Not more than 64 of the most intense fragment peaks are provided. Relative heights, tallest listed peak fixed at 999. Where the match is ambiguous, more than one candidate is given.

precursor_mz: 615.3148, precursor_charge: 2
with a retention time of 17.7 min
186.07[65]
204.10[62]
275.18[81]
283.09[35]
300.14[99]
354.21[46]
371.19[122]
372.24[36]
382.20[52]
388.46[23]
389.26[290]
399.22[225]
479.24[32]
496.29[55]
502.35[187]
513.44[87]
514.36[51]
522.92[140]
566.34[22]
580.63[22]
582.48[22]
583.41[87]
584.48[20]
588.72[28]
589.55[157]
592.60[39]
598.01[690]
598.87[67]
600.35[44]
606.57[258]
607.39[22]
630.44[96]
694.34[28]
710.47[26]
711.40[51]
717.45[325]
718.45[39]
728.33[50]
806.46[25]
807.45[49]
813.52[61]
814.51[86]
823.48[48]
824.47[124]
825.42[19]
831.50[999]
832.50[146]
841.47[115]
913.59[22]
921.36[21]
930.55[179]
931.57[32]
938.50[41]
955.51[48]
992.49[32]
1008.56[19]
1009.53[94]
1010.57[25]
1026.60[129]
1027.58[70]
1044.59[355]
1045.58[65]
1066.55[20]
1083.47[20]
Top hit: GQNVNSQINAGK
Reliability: almost certain
Elemental formula: C49H84N18O19 | Precursor error: -0.8 ppm | Share of listed intensity explained: 74% | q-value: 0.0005 | Order taken from the database: G1-Q2
Peaks accounted for: y2 (204.10), y3 (275.18), b3-NH3 (283.09), b3 (300.14), a4 or y4-H2O (371.19), b4-NH3 (382.20), y4 (389.26), b4 (399.22), b5-NH3 (496.29), y5 (502.35), b5 (513.44), y10^2 (522.92), b6 (600.35), precursor-H2O^2 (606.57), y6 (630.44), b7-H2O (710.47), b7-NH3 (711.40), y7 (717.45), y7 13C (718.45), b7 (728.33), y8-NH3 (814.51), b8-H2O (823.48), b8-NH3 (824.47), b8-NH3 13C (825.42), y8 (831.50), y8 13C (832.50), b8 (841.47), y9-NH3 (913.59), y9 (930.55), y9 13C (931.57), b9-NH3 (938.50), b9 (955.51), b10-H2O (1008.56), b10-NH3 (1009.53), b10-NH3 13C (1010.57), b10 or y10-H2O (1026.60), y10 (1044.59), y10 13C (1045.58), b11-NH3 (1066.55), b11 (1083.47)

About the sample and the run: Proteolytic enzyme: trypsin. The instrument was LTQ Orbitrap Velos, and the fragmentation method was CID. Expect fragment mass errors of up to 0.5 m/z.